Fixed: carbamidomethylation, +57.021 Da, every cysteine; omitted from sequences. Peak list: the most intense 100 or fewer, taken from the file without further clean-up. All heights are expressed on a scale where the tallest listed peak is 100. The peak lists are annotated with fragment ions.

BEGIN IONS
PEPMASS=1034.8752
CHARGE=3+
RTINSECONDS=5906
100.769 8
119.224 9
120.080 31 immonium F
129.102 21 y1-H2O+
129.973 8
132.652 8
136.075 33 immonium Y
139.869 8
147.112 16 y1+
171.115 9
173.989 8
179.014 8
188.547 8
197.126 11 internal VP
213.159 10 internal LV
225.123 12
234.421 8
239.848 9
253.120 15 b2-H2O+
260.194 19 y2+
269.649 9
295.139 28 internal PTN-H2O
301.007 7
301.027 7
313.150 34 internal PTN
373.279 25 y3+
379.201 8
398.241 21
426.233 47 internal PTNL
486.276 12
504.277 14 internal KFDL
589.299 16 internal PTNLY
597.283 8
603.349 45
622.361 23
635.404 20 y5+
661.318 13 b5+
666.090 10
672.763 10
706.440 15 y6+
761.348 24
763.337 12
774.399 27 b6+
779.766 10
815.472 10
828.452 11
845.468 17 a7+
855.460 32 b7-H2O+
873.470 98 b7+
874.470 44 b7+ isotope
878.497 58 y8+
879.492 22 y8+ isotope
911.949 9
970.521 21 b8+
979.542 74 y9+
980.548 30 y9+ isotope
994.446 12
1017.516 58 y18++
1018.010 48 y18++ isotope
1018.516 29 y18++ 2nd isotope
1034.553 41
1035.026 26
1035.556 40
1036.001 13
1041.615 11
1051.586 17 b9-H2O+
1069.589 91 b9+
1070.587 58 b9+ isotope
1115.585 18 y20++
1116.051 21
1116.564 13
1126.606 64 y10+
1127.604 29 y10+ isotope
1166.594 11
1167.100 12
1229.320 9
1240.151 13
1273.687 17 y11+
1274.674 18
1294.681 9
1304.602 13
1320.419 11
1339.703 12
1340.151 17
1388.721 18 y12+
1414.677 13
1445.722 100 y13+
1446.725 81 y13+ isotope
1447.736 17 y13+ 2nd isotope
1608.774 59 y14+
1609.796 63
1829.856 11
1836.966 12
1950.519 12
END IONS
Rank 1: (+42.01)-VEKFDLVPVPTNLYGDFFTGDAYVILK (prob. 99%)
PTMs: acetylation on the N-terminus | Chemical formula: C149H220N30O42 | Calculated monoisotopic mass: 3101.6001 Da | Precursor mass error: +1.2 ppm | Bond coverage: 17 of 26 | Protein: Gelsolin (GSN, P06396) | Location: 73-99 | Observed mass: 3101.604 Da | Order not fixed by the main ion series: V1-D5, P10-L13, G20-D21, Y23-V24

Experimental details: Source organism: Homo sapiens. Proteins were subjected to digestion with trypsin. Fragmentation was done with HCD.